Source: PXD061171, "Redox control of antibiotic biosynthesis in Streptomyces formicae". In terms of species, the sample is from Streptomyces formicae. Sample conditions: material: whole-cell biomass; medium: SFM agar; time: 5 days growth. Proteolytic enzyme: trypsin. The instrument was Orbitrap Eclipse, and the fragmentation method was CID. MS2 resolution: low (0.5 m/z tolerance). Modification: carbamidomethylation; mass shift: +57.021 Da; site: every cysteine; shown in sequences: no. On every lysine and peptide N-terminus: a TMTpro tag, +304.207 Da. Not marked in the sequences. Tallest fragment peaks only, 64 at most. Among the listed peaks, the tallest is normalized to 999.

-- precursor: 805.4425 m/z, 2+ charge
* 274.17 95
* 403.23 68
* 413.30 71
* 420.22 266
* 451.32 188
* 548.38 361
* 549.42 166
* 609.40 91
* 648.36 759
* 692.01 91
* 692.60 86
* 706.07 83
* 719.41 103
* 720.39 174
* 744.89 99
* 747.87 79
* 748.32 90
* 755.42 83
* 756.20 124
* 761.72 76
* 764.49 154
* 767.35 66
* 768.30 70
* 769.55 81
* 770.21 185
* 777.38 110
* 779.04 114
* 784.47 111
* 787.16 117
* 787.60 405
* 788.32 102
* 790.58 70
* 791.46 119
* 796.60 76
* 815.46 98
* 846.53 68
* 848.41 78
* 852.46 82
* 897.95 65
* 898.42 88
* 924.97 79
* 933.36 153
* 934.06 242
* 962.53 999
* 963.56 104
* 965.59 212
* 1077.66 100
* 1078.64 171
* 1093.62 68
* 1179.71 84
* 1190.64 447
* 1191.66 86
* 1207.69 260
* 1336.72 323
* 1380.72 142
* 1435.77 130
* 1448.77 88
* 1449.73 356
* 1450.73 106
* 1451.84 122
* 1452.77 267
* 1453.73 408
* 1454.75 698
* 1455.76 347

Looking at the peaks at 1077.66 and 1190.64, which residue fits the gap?
Difference 112.98, in line with leucine or isoleucine (L/I) (residue mass 113.08).

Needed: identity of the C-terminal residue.
Arginine (R).

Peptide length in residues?
Number of residues: 11.

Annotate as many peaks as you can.
y2 +VR 274.17, y3 +E 403.23, y7 815.46, y8 +F 962.53, y9 +D 1077.66, y10 +L 1190.64, b1 +D 420.22, b3 +LD 648.36, b5 +FG 852.46, b6 +L 965.59, b7 +I 1078.64, b8 +E 1207.69, b9 +E 1336.72, b10 +V 1435.77, b4-18 777.38, a4 767.35, a8 1179.71, prec-18^2+ 796.60, y8 isotope 963.56, y10 isotope 1191.66

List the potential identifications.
{"DLDFGLIEEVR": 0.99}

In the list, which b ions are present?
b1, b3, b5, b6, b7, b8, b9 and b10.

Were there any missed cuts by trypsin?
The peptide contains none.

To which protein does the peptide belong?
N-carbamoylputrescine amidase / Omega amidase (Nit2-like protein) (KY5_6701, A0A291QJ17), residues 250 to 260.

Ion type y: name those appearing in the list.
y2, y3, y7, y8, y9 and y10.